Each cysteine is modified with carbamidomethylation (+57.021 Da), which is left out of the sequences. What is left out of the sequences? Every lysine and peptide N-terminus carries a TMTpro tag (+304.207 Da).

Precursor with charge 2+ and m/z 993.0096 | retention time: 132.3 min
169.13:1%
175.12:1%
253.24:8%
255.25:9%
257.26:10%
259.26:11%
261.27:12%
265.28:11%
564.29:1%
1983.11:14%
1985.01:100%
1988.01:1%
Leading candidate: SGDYACIFLPEPVGR 0.60; else none of these 0.40
Neutral mass: 1984.005 Da
Interpreted peaks: y1 at 175.12, b3 at 564.29, precursor at 1985.01

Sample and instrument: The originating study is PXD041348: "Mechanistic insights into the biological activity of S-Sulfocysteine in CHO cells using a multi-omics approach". The sample was sourced from Cricetulus griseus. Sample details: run type: fraction series; strain: CHO-K1 GS; material: cells; extract: tryptic peptides, high pH reversed-phase fraction; fraction: fraction 3. The protease used was trypsin. The spectra were recorded on timsTOF Pro.